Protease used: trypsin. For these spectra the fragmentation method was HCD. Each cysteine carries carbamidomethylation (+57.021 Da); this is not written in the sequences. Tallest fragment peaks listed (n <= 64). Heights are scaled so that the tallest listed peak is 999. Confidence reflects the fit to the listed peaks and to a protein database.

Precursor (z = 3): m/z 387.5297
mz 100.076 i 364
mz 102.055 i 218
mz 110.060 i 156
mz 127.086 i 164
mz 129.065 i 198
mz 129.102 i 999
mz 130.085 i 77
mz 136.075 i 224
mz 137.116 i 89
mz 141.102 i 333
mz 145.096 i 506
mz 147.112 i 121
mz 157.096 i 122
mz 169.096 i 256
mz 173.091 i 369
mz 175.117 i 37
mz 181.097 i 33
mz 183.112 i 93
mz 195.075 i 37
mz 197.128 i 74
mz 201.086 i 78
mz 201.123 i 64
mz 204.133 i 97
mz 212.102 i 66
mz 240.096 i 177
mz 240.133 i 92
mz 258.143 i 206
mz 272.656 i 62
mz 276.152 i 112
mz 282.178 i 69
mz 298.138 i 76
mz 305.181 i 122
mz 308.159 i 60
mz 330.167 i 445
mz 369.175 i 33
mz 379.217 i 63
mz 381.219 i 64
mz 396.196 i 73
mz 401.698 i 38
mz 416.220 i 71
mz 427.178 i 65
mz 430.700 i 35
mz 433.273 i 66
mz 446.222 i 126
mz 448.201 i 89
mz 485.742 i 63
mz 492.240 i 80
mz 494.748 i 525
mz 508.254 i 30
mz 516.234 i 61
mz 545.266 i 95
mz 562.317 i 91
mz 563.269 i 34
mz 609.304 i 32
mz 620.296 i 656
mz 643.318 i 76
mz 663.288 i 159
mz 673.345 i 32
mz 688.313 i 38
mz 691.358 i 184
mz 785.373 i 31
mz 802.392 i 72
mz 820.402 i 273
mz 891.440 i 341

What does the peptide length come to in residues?
The peptide is 11 residues long.

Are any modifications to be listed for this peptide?
No.

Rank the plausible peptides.
ATPAEEEKTGK
ID confidence: 0.99
Alternatives: n/a

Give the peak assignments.
102.055: E immonium
129.102: y1-18
130.085: y1-17
145.096: a2
147.112: y1
173.091: b2
204.133: y2
272.656: y5-18^2+
298.138: internal PAE
305.181: y3
330.167: y9^3+
401.698: y7-18^2+
427.178: internal PAEE
433.273: y4
446.222: y8^2+
485.742: y9-18^2+
494.748: y9^2+
562.317: y5
673.345: y6-18
691.358: y6
802.392: y7-18
820.402: y7
891.440: y8